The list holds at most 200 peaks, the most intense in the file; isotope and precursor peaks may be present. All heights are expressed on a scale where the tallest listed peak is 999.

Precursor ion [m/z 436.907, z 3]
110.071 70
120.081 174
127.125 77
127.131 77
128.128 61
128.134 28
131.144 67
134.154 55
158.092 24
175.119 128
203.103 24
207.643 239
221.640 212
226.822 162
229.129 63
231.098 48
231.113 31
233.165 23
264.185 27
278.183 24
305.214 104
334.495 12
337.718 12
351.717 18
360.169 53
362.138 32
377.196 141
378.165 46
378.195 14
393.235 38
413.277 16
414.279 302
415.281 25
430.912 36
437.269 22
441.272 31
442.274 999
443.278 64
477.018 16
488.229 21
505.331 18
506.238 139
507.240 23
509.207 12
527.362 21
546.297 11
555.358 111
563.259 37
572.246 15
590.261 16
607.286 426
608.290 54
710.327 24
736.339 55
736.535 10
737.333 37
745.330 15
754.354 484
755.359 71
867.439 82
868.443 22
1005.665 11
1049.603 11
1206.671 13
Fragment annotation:
* 175.12 = y1
* 377.20 = y3
* 506.24 = y4
* 607.29 = y5
* 754.35 = y6
* 867.44 = y7
* 442.27 = b1
* 221.64 = b1^2
* 555.36 = b2
* 278.18 = b2^2
* 351.72 = b3^2
* 158.09 = y1-17
* 229.13 = y2-17
* 360.17 = y3-17
* 488.23 = y4-18
* 590.26 = y5-17
* 736.34 = y6-18
* 737.33 = y6-17
* 393.24 = b4-18^2
* 414.28 = a1
* 527.36 = a2
* 203.10 = internal TE-28
* 231.10 = internal TE
* 362.14 = internal TEM
* 378.17 = internal FTE
* 509.21 = internal FTEM
* 110.07 = immonium H
* 120.08 = immonium F
* 305.21 = tag ion
* 127.13 = reporter ion
* 127.13 = reporter ion
* 128.13 = reporter ion
* 128.13 = reporter ion
* 131.14 = reporter ion
* 134.15 = reporter ion
* 415.28 = a1 M+1
* 443.28 = b1 M+1
* 507.24 = y4 M+1
* 608.29 = y5 M+1
* 755.36 = y6 M+1
* 868.44 = y7 M+1
Top candidate: [+304.2071]-HIFTEMAR
Match confidence: firm, 99%
PTMs: a TMTpro tag on the N-terminus
Explained intensity: 85%
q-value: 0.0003
Order not shown by the fragments: M6-A7

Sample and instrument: The proteins underwent trypsin digestion. The instrument was Orbitrap Fusion Lumos.